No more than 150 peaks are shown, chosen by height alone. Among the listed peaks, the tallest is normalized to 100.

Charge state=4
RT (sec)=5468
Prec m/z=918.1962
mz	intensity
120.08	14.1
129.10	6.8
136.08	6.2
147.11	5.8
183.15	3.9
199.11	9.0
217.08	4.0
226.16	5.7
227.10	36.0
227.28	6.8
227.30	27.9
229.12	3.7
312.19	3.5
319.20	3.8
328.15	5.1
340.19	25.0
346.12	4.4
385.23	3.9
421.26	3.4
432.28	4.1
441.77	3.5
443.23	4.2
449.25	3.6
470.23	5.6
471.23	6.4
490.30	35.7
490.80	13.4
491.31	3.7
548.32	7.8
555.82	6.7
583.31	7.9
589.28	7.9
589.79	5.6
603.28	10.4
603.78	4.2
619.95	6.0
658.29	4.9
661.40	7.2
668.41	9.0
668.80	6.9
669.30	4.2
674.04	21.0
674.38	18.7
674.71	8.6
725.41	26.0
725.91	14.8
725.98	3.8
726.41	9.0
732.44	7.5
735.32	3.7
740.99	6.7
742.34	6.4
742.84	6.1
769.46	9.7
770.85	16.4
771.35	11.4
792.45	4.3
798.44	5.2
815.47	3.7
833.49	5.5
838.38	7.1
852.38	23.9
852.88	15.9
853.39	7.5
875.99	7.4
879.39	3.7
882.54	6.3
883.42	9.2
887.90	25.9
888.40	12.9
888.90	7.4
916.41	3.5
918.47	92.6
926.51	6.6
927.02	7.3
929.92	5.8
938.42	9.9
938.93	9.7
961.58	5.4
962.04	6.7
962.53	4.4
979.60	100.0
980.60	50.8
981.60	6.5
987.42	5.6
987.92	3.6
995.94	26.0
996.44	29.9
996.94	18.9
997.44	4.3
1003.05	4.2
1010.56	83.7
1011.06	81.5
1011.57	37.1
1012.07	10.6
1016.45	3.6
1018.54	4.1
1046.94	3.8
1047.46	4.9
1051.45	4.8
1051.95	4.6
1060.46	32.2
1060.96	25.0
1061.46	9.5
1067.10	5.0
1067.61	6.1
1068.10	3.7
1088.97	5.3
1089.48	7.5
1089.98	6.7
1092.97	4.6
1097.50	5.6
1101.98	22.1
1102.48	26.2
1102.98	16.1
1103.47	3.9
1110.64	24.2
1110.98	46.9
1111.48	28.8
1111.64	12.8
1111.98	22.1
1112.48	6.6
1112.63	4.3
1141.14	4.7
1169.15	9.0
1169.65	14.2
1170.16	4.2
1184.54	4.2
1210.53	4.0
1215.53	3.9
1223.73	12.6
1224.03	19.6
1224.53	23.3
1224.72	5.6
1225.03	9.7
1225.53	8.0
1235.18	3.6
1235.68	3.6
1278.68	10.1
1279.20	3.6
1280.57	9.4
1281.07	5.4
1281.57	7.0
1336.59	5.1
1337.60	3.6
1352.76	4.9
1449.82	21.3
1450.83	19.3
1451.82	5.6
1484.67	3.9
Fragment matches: y1+ = 147.11 | y3+ = 319.20 | y4+ = 432.28 | y6+ = 668.41 | y7+ = 769.46 | y7++ = 385.23 | y8+ = 882.54 | y8++ = 441.77 | y9+ = 979.60 | y9++ = 490.30 | y10+ = 1110.64 | y10++ = 555.82 | y11+ = 1223.73 | y12+ = 1352.76 | y13+ = 1449.82 | y13++ = 725.41 | b2+ = 226.16 | b4+ = 470.23 | b5+ = 583.31 | b9+ = 883.42 | b12++ = 603.28 | b13+ = 1336.59 | b13++ = 668.80 | b14++ = 742.34 | b15++ = 770.85 | b16++ = 852.38 | b17++ = 887.90 | b18++ = 938.42 | b19++ = 995.94 | b20++ = 1060.46 | b21+++ = 740.99 | b23++ = 1224.03 | b24++ = 1280.57 | y1-H2O+ = 129.10 | y9-H2O+ = 961.58 | b4-NH3++ = 227.10 | b17-NH3++ = 879.39 | b19-NH3++ = 987.42 | b21-H2O++ = 1101.98 | b23-NH3++ = 1215.53 | internal TP = 199.11 | internal TD = 217.08 | internal DI = 229.12 | internal PLT = 312.19 | internal ETP = 328.15 | internal PEL = 340.19 | internal TDE = 346.12 | internal MPLT = 443.23 | internal PLTH = 449.25 | internal PELM = 471.23 | internal PLTHV = 548.32 | internal PLTHVL = 661.40 | imm F = 120.08 | imm Y = 136.08 | y9++ isotope = 490.80 | y9++ 2nd isotope = 491.31 | b12++ isotope = 603.78 | b13++ isotope = 669.30 | y13++ isotope = 725.91 | y13++ 2nd isotope = 726.41 | b14++ isotope = 742.84 | b15++ isotope = 771.35 | b16++ isotope = 852.88 | b16++ 2nd isotope = 853.39 | b17++ isotope = 888.40 | b17++ 2nd isotope = 888.90 | b18++ isotope = 938.93 | y9+ isotope = 980.60 | y9+ 2nd isotope = 981.60 | b19-NH3++ isotope = 987.92 | b19++ isotope = 996.44 | b19++ 2nd isotope = 996.94 | b19++ 3rd isotope = 997.44 | b20++ isotope = 1060.96 | b20++ 2nd isotope = 1061.46 | b21-H2O++ isotope = 1102.48 | b21-H2O++ 2nd isotope = 1102.98 | b21-H2O++ 3rd isotope = 1103.47 | y10+ isotope = 1111.64 | y10+ 2nd isotope = 1112.63 | b23++ isotope = 1224.53 | b23++ 2nd isotope = 1225.03 | b23++ 3rd isotope = 1225.53 | b24++ isotope = 1281.07 | b24++ 2nd isotope = 1281.57 | b13+ isotope = 1337.60 | y13+ isotope = 1450.83 | y13+ 2nd isotope = 1451.82
Peptide: KPEDIGAGDQGHMFGYATDETPELMPLTHVLATK (0.90); or KPEEVGAGDQGHMFGYATDETPELMPLTHVLATK (0.05)
Another sequence also explains some of the peaks.
Precursor error: +1.8 ppm
Bonds covered: 24 of 33
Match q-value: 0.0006
Source protein: S-adenosylmethionine synthase 3 (METK3, Q9SJL8)
Species: Arabidopsis thaliana

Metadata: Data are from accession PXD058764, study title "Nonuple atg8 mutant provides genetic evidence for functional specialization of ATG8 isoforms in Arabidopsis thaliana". Material from Arabidopsis thaliana was analysed. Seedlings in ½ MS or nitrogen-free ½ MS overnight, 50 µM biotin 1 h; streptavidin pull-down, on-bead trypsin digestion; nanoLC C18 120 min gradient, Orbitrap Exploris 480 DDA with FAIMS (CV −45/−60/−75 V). Experimental condition: strain: Col-0; material: seedlings, 7-day-old; extract: streptavidin pull-down of biotinylated proteins, on-bead trypsin digest. Digestion was done with trypsin. Mass spectrometer Orbitrap Exploris 480, fragmentation HCD.